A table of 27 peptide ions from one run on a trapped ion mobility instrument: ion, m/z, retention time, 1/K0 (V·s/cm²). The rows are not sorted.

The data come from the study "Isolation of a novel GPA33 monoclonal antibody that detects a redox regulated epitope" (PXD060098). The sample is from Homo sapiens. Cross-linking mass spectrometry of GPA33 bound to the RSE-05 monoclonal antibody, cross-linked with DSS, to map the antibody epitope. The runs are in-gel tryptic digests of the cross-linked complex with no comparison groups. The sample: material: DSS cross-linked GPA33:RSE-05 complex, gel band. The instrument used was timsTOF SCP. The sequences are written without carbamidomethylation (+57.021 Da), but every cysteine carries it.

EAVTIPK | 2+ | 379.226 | 28.0 min | 0.727
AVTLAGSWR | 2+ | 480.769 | 39.0 min | 0.816
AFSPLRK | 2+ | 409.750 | 23.4 min | 0.780
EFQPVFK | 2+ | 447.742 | 39.3 min | 0.803
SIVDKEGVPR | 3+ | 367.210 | 24.5 min | 0.721
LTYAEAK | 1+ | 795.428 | 19.1 min | 1.334
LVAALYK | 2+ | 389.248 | 33.8 min | 0.735
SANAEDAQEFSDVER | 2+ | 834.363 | 31.5 min | 1.024
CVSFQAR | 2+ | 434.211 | 23.8 min | 0.791
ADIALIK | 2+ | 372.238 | 37.2 min | 0.737
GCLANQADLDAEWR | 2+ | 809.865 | 43.8 min | 1.029
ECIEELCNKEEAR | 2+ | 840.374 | 27.6 min | 1.063
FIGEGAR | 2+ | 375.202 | 21.7 min | 0.753
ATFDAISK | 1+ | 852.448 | 28.7 min | 1.365
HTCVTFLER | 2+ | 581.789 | 33.6 min | 0.909
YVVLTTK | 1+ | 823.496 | 29.5 min | 1.361
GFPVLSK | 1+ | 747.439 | 38.5 min | 1.290
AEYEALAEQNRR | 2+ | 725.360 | 25.1 min | 1.015
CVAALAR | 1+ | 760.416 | 23.0 min | 1.298
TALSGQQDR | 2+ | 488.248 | 13.0 min | 0.804
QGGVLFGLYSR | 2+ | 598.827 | 54.9 min | 0.902
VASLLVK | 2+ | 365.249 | 33.7 min | 0.723
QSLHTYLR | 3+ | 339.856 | 26.6 min | 0.726
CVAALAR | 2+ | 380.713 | 23.0 min | 0.764
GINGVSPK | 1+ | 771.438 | 18.9 min | 1.331
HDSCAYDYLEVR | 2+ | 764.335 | 39.1 min | 1.023
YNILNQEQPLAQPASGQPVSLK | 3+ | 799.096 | 53.7 min | 0.938